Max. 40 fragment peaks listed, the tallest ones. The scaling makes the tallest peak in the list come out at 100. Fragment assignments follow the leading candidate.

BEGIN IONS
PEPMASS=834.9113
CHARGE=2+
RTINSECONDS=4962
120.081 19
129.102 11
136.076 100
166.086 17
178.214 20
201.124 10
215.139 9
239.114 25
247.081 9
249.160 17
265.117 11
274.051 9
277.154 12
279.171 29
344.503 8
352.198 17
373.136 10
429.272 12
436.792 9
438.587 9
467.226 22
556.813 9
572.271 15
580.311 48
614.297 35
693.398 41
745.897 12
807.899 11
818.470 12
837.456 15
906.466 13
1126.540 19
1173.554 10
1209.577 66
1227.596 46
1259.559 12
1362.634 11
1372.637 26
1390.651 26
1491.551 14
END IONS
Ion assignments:
- y1, 166.086
- y2, 279.171
- b2, 239.114
- b3, 352.198
- b4, 467.226
- b5, 580.311
- b6, 693.398
- b8, 837.456
- b11, 1126.540
- b12, 1227.596
- b12++, 614.297
- b13, 1390.651
- b9-H2O, 906.466
- b12-H2O, 1209.577
- b13-H2O, 1372.637
- internal-YL-CO, 249.160
- internal-TY, 265.117
- internal-YL, 277.154
- imm. F, 120.081
- imm. Y, 136.076
Best match: THIDIIGSSSDTYLF, probability 0.99
Mods: none; Monoisotopic mass: 1667.8043 Da; Cleavages seen: 10 of 14; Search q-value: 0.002; Source protein: RNA-binding protein 43 (RBM43, Q6ZSC3); Protein positions: 330-344

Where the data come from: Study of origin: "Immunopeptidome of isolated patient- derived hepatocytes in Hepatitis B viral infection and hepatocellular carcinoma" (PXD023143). Organism: Homo sapiens. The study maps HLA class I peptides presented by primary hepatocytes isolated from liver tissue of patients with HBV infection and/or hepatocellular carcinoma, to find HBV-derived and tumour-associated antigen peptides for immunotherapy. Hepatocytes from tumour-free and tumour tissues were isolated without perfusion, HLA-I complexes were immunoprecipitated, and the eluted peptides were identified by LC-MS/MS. Sample conditions: extract: HLA-I bound peptides (immunoprecipitation). Enzyme: none (no digestion step). Acquired on Orbitrap Fusion Lumos with HCD.